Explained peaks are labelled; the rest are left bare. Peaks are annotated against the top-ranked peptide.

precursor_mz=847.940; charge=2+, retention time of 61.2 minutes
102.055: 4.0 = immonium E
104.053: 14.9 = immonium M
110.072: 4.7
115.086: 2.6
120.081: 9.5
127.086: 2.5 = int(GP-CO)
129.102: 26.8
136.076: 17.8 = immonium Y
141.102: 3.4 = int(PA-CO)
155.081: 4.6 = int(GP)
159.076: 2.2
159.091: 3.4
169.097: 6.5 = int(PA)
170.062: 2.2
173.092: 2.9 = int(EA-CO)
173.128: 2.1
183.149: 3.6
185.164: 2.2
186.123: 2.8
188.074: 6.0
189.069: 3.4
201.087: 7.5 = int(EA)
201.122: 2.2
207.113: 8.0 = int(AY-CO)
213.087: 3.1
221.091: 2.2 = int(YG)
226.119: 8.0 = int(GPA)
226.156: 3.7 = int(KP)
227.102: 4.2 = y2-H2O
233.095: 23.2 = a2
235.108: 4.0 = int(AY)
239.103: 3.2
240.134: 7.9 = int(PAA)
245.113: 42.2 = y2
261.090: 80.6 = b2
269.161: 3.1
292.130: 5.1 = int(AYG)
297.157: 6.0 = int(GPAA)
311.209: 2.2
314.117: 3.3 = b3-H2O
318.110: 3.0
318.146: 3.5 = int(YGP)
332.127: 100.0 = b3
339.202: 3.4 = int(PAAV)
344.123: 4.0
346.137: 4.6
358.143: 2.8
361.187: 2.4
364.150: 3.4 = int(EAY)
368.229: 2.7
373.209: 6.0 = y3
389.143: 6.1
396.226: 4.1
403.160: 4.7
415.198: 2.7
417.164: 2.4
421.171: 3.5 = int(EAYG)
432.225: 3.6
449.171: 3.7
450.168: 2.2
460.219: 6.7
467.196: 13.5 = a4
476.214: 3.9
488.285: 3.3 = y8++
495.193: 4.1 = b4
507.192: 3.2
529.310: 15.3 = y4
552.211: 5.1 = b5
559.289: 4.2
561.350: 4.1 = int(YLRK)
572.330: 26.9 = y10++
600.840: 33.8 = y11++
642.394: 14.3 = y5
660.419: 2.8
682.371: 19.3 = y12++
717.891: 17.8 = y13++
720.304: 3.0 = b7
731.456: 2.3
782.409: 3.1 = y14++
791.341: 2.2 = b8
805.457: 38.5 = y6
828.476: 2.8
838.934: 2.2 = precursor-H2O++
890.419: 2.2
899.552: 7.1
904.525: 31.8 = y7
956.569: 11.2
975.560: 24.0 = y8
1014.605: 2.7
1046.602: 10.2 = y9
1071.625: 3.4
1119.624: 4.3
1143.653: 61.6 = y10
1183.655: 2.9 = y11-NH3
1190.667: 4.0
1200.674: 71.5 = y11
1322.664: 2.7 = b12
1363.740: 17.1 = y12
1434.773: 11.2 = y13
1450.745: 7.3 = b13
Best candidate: MEAYGPAAVYLRKPE
Certainty: highly likely, 90%
Other candidates: none in contention
Formula: C77H119N19O22S; Theoretical neutral mass: 1693.8498 Da; Explained intensity: 81%; Bonds covered: 13 of 14; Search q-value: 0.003; Observed mass: 1693.865 Da; Residues the ladder does not order: P14-E15

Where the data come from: The sample originates from Siniperca chuatsi. The sample: material: fermented fish (Chouguiyu); treatment: spontaneous fermentation; time: 8 days fermentation; extract: peptide extract (0.01 M HCl, ethanol deproteinised). Prep note: protease digestion skipped. Peptides were fragmented with HCD and the spectra were recorded on Q Exactive HF.